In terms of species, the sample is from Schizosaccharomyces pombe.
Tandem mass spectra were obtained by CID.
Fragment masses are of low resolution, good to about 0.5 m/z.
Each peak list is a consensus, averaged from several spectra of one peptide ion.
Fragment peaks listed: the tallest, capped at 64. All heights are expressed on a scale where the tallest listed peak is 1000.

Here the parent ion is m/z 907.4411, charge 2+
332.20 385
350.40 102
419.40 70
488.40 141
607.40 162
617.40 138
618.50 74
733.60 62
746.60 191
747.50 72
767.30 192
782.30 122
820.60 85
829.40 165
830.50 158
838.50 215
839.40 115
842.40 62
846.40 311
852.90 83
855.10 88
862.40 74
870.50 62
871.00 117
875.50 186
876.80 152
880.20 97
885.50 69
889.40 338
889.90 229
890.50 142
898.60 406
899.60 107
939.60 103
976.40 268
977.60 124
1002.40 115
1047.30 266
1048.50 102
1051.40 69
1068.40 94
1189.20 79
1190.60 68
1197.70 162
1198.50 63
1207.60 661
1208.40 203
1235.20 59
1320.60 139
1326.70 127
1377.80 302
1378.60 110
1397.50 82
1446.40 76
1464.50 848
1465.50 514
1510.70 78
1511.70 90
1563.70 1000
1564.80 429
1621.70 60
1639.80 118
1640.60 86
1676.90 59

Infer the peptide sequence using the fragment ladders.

Given a precursor m/z of 907.4411 and a charge of 2+, the neutral mass equals 1812.868 Da.

y series read C-terminus first; origin at water plus a proton (19.018):
y(n) 488.40: +469.38 = an unread stretch
y(n) 617.40: +129.00 = E
y(n) 746.60: +129.20 = E
y(n) 875.50: +128.90 = E
y(n) 976.40: +100.90 = T
y(n) 1207.60: +231.20 = maybe C + K/Q; order not shown
y(n) 1320.60: +113.00 = L/I
y(n) 1377.80: +57.20 = G
y(n) 1464.50: +86.70 = S
y(n) 1563.70: +99.20 = V
y(n) 1676.90: +113.20 = L/I
Delta (MH+ - last y): 136.97 = H

b series from the N-terminal end, starting value H+ (1.007):
b(n) 350.40: +349.39 = maybe W + Y; order not shown
b(n) 607.40: +257.00 = maybe A + W, or E + K/Q, or R + T; order not shown
b(n) 767.30: +159.90 = maybe C + G; order not shown
b(n) 838.50: +71.20 = A
b(n) 939.60: +101.10 = T
b(n) 1068.40: +128.80 = E
b(n) 1197.70: +129.30 = E
b(n) 1326.70: +129.00 = E
b(n) 1397.50: +70.80 = A
b(n) 1510.70: +113.20 = L/I
b(n) 1639.80: +129.10 = E
The whole peptide (MH+ - H2O) lies 156.06 above the last b ion, matching R

Result: HLVSGL[159.90 Da]ATEEEALER, incomplete where a mass is shown. Mass does not tell L from I, so L stands for either.

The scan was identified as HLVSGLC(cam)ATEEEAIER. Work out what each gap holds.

- C(cam): calculated 160.031, observed 159.90
Peptide mass: 1812.868 Da (calculated).

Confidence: firm
Fragment matches: 332.20 [b3-H2O], 350.40 [b3], 419.40 [b4-H2O], 488.40 [y4], 607.40 [b6], 617.40 [y5], 618.50 [y5 iso1], 746.60 [y6], 747.50 [y6 iso1], 767.30 [b7], 782.30 [y14 2+], 820.60 [b8-H2O or b15 2+], 838.50 [b8], 839.40 [b8 iso1], 875.50 [y7], 898.60 [precursor-H2O 2+], 939.60 [b9], 976.40 [y8], 977.60 [y8 iso1], 1068.40 [b10], 1190.60 [y10-NH3], 1197.70 [b11], 1198.50 [b11 iso1], 1207.60 [y10], 1208.40 [y10 iso1], 1320.60 [y11], 1326.70 [b12], 1377.80 [y12], 1397.50 [b13], 1464.50 [y13], 1465.50 [y13 iso1], 1510.70 [b14], 1511.70 [b14 iso1], 1563.70 [y14], 1564.80 [y14 iso1], 1621.70 [b15-H2O], 1639.80 [b15], 1676.90 [y15]